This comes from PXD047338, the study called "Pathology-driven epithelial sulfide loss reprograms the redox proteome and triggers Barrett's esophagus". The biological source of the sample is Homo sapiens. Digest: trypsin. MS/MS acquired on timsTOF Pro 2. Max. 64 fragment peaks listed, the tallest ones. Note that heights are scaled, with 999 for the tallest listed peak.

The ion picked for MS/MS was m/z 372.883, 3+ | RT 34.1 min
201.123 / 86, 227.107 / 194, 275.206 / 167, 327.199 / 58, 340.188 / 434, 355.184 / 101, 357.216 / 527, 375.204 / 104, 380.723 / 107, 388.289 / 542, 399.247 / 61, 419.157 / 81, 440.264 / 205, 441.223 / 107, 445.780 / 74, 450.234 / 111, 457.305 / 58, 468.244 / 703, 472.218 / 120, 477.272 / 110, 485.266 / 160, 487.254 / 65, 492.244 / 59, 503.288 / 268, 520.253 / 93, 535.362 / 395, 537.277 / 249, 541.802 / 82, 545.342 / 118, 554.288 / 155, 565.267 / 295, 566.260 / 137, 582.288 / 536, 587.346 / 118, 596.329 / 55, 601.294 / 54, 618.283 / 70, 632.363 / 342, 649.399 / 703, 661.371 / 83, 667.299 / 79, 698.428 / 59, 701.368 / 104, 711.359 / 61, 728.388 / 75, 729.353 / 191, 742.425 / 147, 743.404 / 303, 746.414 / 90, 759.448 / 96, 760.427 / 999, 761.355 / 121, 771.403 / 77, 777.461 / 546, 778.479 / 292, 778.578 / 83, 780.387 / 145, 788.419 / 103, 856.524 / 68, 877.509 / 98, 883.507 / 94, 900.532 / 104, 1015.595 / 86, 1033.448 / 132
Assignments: none
Putative peptide: none found